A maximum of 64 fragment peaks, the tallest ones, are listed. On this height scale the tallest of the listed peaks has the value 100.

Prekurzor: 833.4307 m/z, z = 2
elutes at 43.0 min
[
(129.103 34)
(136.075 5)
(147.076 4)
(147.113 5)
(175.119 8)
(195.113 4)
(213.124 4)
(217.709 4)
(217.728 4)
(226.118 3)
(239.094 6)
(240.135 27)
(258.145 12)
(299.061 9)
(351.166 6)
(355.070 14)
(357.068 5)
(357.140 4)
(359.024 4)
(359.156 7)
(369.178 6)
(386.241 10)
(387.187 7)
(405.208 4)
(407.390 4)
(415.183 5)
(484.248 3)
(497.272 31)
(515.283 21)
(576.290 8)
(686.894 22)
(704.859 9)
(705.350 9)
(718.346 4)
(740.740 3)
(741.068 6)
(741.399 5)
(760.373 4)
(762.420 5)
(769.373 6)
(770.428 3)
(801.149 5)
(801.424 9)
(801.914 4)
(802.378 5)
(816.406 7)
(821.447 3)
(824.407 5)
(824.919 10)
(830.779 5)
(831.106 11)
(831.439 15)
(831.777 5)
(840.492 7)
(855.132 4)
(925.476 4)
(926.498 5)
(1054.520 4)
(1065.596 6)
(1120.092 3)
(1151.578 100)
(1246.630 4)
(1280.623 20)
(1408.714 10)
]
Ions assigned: 175.12 -> y1 | 405.21 -> y3 | 762.42 -> y6 | 925.48 -> y7 | 1054.52 -> y8 | 1151.58 -> y9 | 576.29 -> y9(2+) | 1280.62 -> y10 | 1408.71 -> y11 | 704.86 -> y11(2+) | 769.37 -> y12(2+) | 258.15 -> b2 | 386.24 -> b3 | 515.28 -> b4 | 760.37 -> y12-H2O(2+) | 240.14 -> b2-H2O | 497.27 -> b4-H2O | 824.92 -> parent-NH3(2+) | 369.18 -> internal EKE-H2O | 387.19 -> internal EKE | 136.08 -> imm Y
Peptide: KEKEPEYMLLTER (0.99)
Monoisotopic mass: 1664.8444 Da
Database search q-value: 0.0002
Neutral mass: 1664.847 Da
Order not shown by the fragments: M8-L10, T11-E12

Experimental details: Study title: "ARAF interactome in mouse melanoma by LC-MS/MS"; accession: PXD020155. The sample is from Mus musculus. The peptides result from digestion with trypsin. The fragmentation method was HCD, and the measurements were made on Q Exactive HF-X.